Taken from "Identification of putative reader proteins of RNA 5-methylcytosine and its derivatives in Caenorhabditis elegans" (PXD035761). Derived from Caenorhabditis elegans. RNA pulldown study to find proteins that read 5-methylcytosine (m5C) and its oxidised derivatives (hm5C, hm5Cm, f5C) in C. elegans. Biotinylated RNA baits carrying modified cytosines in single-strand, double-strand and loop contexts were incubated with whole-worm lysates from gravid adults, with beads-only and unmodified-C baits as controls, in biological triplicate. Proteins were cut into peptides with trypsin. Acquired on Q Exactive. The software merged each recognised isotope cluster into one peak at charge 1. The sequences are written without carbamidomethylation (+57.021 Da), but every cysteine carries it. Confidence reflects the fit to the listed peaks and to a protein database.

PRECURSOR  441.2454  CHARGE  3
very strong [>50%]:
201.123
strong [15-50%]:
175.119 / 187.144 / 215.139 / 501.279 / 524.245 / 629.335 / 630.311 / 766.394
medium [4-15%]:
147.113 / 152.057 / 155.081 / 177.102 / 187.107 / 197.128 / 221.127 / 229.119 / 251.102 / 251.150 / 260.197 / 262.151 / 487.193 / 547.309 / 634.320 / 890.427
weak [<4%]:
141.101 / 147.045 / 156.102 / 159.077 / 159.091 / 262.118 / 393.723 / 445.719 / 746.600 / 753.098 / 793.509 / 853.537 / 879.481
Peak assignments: y1 175.119, y4 501.279, y5 629.335, y6 766.394, y7 879.481, y9++ 547.309, b2 229.119, a2 201.123, int(IT-CO) 187.144, int(IT-H2O) 197.128, int(IT) 215.139, int(LH) 251.150
ID: DITILHQPQTR
Reliability: firm, 99%
Modifications: none; Formula: C57H96N18O18; Calculated monoisotopic mass: 1320.7150 Da; Backbone bonds with an ion: 6 of 10; Source protein: Kinesin-like protein (KLP-7, Q8MYB5); Position in protein: 349-359; Taxon: Caenorhabditis elegans